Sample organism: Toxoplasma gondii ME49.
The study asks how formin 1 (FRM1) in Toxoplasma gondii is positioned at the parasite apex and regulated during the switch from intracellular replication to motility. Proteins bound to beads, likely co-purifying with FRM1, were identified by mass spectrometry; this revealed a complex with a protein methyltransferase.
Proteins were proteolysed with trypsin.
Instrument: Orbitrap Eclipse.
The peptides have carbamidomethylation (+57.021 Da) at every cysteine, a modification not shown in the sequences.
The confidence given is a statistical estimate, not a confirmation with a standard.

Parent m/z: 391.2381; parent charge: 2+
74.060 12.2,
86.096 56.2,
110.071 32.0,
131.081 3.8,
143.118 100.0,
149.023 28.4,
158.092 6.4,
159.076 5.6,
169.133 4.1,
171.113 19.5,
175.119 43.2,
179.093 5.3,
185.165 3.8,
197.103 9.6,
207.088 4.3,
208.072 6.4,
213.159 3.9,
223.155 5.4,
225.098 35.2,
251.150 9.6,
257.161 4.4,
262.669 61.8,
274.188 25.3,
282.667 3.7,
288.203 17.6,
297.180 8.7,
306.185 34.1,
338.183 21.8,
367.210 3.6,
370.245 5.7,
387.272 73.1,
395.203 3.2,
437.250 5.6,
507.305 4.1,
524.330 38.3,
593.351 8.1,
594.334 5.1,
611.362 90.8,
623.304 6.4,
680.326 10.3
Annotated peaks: {"y1 +R": 175.119, "y2 +V": 274.188, "y3 +L": 387.272, "y4 +H": 524.330, "y4^2": 262.669, "y5 +S": 611.362, "y5^2": 306.185, "b2 +GL": 171.113, "b4 +SH": 395.203, "y1-NH3": 158.092, "y2-NH3": 257.161, "y3-NH3": 370.245, "y4-NH3": 507.305, "y5-H2O": 593.351, "y5-NH3": 594.334, "y5-H2O^2": 297.180, "a2": 143.118, "a4": 367.210, "int LV-CO": 185.165, "int SH-CO": 197.103, "int SH-H2O": 207.088, "int LV": 213.159, "int HL-CO": 223.155, "int SH": 225.098, "int HL": 251.150, "int LSH": 338.183, "int SHLV": 437.250, "immonium L/I": 86.096, "immonium H": 110.071}
Top hit: GLSHLVR
Assignment confidence: very strong, 99%
Mods: none
Elemental formula: C34H60N12O9
Bond coverage: 5 of 6
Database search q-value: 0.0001
Organism: Toxoplasma gondii
Observed mass: 780.462 Da
Residues the ladder does not order: G1-L2